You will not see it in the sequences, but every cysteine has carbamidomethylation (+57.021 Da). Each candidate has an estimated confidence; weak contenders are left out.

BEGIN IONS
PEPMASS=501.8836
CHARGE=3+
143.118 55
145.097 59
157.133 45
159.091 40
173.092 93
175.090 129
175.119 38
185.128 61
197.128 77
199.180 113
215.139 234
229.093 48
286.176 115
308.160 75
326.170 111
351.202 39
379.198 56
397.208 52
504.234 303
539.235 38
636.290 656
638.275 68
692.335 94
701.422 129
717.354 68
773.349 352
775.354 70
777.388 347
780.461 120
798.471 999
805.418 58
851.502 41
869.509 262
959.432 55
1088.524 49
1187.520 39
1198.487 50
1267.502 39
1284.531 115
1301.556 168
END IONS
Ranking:
1) AMNNNWHPGCFR, confident
Modified residues: only the fixed ones
Theoretical neutral mass: 1502.6296 Da
Precursor mass error: -0.4 ppm
Share of listed intensity explained: 29%
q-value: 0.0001
Organism: Homo sapiens
Observed mass: 1502.629 Da
Order taken from the database: A1-M2, G9-F11
Fragment ions: W immonium = 159.091, a2 = 175.090, y1 = 175.119, y4 = 539.235, y5 = 636.290, y6 = 773.349, y7 = 959.432, y9 = 1187.520, y10-NH3 = 1284.531, y10 = 1301.556

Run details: This sample is of Homo sapiens origin. FFPE kidney sections on PEN slides, deparaffinized; glomeruli laser-microdissected; proteins extracted by heating at 98°C in Tris/zwittergent, reduced with TCEP, alkylated with iodoacetamide, digested with trypsin/LysC; label-free LC-MS/MS on Q Exactive. Digestion of the proteins employed trypsin. Data acquired on Q Exactive.